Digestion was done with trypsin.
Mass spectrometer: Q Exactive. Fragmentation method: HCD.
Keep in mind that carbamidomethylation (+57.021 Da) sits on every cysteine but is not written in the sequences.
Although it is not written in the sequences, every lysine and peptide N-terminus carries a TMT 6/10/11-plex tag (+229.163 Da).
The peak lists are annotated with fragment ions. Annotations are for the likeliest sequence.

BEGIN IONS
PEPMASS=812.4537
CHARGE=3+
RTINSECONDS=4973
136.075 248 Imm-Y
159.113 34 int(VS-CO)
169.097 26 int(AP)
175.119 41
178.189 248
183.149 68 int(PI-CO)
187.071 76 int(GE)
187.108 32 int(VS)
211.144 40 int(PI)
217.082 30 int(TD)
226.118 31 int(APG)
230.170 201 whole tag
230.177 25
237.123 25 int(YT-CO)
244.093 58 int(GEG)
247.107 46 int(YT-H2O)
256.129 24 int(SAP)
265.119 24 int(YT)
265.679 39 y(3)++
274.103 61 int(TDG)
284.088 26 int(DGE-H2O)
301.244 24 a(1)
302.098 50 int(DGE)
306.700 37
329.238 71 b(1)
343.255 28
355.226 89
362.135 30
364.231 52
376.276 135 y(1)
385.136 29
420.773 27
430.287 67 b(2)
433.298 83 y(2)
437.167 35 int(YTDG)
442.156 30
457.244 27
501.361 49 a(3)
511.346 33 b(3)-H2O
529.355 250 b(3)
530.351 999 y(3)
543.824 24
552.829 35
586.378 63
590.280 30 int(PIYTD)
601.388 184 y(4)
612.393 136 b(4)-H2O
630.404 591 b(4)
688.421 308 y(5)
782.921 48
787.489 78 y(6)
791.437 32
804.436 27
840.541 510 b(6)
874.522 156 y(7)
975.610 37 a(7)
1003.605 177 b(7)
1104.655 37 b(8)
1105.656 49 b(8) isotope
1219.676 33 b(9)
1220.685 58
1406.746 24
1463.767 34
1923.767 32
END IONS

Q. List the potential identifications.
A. VTVTPIYTDGEGVSVSAPGK
ID confidence: secure, 99%

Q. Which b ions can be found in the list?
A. b1, b2, b3, b4, b6, b7, b8 and b9.

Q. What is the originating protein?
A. Collagen alpha-1(XIV) chain (COL14A1, Q05707), residues 806 to 825.

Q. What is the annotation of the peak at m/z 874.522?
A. What appears at m/z 874.522 is y(7), namely the last 7 residues (SVSAPGK), charge 1+.

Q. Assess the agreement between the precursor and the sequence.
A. Computed m/z 812.4526, giving +1.3 ppm error.